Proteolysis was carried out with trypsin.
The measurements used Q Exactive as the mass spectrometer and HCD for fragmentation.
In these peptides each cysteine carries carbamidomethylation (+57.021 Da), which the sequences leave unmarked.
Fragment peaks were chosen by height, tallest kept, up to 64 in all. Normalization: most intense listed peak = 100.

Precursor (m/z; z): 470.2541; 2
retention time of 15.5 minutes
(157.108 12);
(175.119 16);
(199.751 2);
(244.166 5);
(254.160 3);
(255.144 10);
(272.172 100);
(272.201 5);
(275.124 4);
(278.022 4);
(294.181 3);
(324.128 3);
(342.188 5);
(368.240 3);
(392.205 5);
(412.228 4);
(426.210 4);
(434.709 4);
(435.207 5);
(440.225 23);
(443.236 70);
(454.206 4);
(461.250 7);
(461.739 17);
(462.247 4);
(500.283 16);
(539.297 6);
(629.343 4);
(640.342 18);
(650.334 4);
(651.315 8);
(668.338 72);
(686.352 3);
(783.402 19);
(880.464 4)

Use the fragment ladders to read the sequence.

The precursor sits at m/z 470.2541 with charge 2+, so the neutral mass is 938.494 Da.

y ladder from the C-terminus, baseline water + proton = 19.018:
y1 175.119: +156.101 = R
y2 272.172: +97.053 = P
y4 500.283: +228.111 = a gap that may be D + L/I, or E + V, or M + P (this step gives no order)
y ion 686.352: +186.069 = a gap that may be W, or A + D, or E + G (this step gives no order)
y ion 783.402: +97.050 = P
The gap from the last y ion to the whole peptide (MH+) is 156.10, which corresponds to R

Beginning at a proton (1.007), read the b ions from the N-terminus:
b2 254.160: +253.153 = a gap that may be P + R (this step gives no order)
b ion 440.225: +186.065 = a gap that may be W, or A + D, or E + G (this step gives no order)
b ion 539.297: +99.072 = V
b ion 668.338: +129.041 = E
From the end of the b ladder to the whole peptide (MH+, less water): 253.15 = a gap that may be P + R (this step gives no order)

Partial sequence: RP[gap 186.065]VEPR.

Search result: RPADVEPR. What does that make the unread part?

186.065 Da is AD, whose residues add up to 186.064.
The peptide's calculated mass is 938.493 Da.

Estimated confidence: 0.99
Explained peaks: y2 (272.17), b6 (668.34), b4 (440.23), y7 (783.40), a6 (640.34), precursor-NH3^2+ (461.74), y4 (500.28), y1 (175.12), y1-H2O (157.11), y2-NH3 (255.14), b6-NH3 (651.32), precursor-H2O^2+ (461.25), b5 (539.30), y7^2+ (392.21), b6-H2O (650.33), a4 (412.23), y6 (686.35), b2 (254.16)